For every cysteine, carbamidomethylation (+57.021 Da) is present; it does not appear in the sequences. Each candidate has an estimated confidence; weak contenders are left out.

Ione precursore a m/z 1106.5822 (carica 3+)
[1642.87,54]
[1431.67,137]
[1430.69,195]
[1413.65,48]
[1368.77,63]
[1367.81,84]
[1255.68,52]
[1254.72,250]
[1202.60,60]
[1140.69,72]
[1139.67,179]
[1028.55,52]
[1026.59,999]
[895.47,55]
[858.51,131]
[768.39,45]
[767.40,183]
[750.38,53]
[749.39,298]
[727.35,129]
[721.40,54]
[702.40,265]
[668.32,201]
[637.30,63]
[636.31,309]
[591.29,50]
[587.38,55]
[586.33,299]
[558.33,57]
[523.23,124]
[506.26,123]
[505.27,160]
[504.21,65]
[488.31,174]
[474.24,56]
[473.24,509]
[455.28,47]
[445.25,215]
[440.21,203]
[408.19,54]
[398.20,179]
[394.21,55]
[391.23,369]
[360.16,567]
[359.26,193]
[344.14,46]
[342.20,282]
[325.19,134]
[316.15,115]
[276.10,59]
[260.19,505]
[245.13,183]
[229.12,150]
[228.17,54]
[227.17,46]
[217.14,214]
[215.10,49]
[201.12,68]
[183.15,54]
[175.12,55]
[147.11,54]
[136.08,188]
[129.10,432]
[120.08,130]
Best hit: MIDILYPTAQTIDSLM(+15.99)QLDLPAGVDVEVKL
Confidence: fairly confident
Next best: none
Mods: oxidation on M16; Calculated mass: 3316.7186 Da; Precursor mass error: +1.9 ppm; Matched intensity: 62%; Bond coverage: 14 of 29; Observed mass: 3316.725 Da; Residues the ladder does not order: M1-I2, P7-L15, M16-D19, P21-A22, G23-V24, K29-L30
Ions assigned:
m/z 1026.59: y(10)+
m/z 360.16: b(3)+
m/z 473.24: b(4)+
m/z 260.19: y(2)+
m/z 586.33: b(5)+
m/z 749.39: b(6)+
m/z 342.20: IDI internal
m/z 702.40: y(6)+
m/z 217.14: a(2)+
m/z 440.21: PAGVD internal
m/z 359.26: y(3)+
m/z 136.08: immonium Y
m/z 245.13: b(2)+
m/z 398.20: PTAQ internal
m/z 1139.67: y(11)+
m/z 488.31: y(4)+
m/z 505.27: DILY internal
m/z 229.12: ID internal
m/z 325.19: PAGV internal
m/z 858.51: y(8)+
m/z 316.15: IDS internal
m/z 201.12: SL internal
m/z 504.21: M(+15.99)QLD internal
m/z 276.10: M(+15.99)Q internal
m/z 558.33: a(5)+
m/z 587.38: y(5)+
m/z 1642.87: y(15)+
m/z 228.17: VK internal
m/z 215.10: VD internal
m/z 344.14: DVE internal
m/z 227.17: IL internal

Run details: In terms of species, the sample is from Arabidopsis thaliana. Digestion of the proteins employed trypsin. The peptides were measured on Q Exactive Plus.